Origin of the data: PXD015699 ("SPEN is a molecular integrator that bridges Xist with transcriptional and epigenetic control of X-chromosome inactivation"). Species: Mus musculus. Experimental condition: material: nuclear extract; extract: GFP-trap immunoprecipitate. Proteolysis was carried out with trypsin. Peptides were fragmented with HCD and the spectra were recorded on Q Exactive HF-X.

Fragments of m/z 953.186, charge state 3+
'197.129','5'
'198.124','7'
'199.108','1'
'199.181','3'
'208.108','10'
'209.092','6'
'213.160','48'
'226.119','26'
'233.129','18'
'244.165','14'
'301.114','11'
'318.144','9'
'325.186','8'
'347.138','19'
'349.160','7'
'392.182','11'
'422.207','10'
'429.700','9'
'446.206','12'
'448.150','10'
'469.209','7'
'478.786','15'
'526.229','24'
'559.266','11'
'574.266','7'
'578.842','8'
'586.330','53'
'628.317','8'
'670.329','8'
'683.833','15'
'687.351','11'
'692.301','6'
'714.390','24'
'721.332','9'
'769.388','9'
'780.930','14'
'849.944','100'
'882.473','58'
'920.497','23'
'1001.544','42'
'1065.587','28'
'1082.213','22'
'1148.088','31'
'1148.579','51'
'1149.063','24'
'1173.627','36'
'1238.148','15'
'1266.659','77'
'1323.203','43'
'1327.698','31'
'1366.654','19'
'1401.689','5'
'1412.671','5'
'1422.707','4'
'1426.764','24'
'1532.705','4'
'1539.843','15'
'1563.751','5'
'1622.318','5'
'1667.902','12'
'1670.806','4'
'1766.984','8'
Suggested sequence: VLIGESEKAEQLGFAEVTPVTGASLRR, 0.90
PTMs: none
Protein: Double-stranded RNA-specific adenosine deaminase (Adar, Q99MU3)
Organism: Mus musculus
Measured neutral mass: 2856.536 Da
Order not fixed by the main ion series: V1-L2, S6-E7, A9-L12, G13-E16, V17-T18, P19-R27
Fragment matches: b2 213.160 | y9^2 478.786 | y11^2 578.842 | y15^2 780.930 | y25^3 882.473 | y19^2 1001.544 | y20^2 1065.587 | y22^2 1173.627 | y23^2 1238.148 | y24^2 1266.659 | y25^2 1323.203